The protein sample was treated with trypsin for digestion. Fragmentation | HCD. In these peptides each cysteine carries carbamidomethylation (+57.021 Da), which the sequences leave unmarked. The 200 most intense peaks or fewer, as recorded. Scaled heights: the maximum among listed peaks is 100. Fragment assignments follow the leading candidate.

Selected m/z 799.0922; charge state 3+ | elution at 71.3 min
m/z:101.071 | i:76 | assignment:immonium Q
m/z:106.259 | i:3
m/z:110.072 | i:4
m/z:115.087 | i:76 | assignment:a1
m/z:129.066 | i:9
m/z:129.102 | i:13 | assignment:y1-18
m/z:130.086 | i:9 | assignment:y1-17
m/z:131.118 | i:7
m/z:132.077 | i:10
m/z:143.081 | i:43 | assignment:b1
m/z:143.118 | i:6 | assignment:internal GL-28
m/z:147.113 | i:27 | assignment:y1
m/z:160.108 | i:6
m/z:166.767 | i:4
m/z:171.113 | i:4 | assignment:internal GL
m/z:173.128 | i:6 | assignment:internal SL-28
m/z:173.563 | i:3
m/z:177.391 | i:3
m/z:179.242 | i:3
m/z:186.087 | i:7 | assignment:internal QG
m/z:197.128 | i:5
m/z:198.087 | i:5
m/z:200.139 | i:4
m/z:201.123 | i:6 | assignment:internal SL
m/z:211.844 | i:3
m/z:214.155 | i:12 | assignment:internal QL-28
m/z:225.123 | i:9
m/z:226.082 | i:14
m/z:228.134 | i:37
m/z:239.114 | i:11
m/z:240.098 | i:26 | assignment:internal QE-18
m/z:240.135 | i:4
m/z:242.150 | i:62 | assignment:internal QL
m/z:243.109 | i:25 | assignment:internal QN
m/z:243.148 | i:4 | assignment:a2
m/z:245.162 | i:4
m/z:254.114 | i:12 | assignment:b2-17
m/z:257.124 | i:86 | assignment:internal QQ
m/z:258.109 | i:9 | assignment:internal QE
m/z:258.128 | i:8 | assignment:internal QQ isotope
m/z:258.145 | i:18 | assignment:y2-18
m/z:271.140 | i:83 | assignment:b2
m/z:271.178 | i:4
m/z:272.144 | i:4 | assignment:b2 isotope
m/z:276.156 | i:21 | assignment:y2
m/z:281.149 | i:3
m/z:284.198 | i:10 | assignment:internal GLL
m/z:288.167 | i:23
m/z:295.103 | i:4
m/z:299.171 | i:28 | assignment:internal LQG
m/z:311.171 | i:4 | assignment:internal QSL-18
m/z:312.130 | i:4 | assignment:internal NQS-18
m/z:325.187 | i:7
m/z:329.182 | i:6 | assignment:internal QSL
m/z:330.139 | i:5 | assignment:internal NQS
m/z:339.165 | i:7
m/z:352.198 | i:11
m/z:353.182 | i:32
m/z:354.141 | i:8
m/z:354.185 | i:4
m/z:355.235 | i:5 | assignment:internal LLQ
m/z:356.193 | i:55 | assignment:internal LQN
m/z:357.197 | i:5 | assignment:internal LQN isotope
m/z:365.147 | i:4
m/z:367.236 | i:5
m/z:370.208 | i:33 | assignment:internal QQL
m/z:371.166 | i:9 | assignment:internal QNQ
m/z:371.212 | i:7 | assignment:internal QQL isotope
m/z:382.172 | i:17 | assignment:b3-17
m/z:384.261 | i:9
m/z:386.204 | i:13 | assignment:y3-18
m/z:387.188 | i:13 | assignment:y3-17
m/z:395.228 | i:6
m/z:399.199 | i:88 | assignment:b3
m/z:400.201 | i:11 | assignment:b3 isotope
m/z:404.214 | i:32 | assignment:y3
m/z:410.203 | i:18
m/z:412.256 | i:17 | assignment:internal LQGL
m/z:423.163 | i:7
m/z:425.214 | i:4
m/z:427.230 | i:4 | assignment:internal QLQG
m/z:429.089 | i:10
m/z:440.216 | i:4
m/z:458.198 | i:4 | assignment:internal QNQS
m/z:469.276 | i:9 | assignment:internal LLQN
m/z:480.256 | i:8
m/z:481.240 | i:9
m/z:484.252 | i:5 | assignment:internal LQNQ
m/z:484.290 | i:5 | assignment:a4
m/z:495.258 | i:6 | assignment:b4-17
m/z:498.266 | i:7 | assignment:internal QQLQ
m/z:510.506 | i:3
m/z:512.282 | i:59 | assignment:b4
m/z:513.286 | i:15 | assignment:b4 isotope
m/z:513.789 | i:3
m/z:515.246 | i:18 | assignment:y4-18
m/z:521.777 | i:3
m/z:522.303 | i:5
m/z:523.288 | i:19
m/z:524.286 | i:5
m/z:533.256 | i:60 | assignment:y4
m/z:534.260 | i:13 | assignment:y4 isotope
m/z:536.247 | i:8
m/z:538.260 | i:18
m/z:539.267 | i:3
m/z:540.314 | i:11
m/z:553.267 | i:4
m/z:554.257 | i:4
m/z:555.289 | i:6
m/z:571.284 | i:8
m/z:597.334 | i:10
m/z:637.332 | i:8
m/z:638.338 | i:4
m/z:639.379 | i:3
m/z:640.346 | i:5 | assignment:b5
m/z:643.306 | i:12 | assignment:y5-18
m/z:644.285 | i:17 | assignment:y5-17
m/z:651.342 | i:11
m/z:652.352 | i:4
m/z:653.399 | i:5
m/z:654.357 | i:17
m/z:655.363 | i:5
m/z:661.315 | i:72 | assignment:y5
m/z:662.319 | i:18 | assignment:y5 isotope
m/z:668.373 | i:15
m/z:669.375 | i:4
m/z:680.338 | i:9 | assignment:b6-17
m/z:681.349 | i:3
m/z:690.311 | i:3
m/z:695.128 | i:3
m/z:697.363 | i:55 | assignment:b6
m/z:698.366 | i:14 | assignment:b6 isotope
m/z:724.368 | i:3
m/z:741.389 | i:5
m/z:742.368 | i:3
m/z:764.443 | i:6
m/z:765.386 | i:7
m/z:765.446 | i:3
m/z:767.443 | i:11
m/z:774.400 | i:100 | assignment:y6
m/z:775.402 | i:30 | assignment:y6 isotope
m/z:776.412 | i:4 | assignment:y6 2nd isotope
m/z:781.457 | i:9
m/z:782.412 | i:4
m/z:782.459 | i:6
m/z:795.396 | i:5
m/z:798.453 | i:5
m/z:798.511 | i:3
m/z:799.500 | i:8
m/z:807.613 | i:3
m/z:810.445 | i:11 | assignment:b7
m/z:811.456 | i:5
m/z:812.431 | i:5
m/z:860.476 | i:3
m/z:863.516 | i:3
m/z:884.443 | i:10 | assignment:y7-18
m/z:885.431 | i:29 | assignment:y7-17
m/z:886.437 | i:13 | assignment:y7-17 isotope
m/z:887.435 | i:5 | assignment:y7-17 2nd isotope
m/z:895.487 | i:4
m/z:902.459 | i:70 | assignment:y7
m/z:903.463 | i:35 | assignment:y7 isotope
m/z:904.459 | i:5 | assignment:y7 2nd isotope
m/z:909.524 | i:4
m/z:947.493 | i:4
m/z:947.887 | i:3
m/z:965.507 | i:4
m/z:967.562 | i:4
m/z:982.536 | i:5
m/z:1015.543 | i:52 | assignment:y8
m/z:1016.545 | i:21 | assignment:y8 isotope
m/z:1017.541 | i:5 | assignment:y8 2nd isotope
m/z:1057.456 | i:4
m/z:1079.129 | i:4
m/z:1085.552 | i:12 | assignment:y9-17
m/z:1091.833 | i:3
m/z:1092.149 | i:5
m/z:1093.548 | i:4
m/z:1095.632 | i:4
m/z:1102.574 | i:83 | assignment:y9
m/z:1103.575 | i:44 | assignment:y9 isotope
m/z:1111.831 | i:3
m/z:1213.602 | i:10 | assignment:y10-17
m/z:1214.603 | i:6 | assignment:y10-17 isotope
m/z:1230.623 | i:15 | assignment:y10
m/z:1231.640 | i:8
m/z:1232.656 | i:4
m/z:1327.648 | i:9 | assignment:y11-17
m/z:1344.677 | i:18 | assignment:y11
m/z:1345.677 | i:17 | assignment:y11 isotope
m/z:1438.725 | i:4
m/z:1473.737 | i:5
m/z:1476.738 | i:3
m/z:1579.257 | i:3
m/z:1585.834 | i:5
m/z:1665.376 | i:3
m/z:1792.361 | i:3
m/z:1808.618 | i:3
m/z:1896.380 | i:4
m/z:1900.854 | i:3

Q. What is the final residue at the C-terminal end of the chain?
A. K, that is, lysine.

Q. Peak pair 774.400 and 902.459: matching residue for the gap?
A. The match is glutamine (Q): gap 128.059, residue mass 128.059.

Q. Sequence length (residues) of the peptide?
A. Residue count: 20.

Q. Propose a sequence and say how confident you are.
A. (+43.01)-VQQLQGLLQNQSLQLQEQEK
Match confidence: very strong

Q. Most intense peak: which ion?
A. Identity of m/z 774.400: y6 - the last 6 residues (LQEQEK), charge 1+.

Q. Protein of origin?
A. TRAF3-interacting JNK-activating modulator (TRAF3IP3, Q9Y228), residues 413 to 432.

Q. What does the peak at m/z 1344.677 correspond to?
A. That's y11 at m/z 1344.677, in other words the last 11 residues (NQSLQLQEQEK), charge 1+.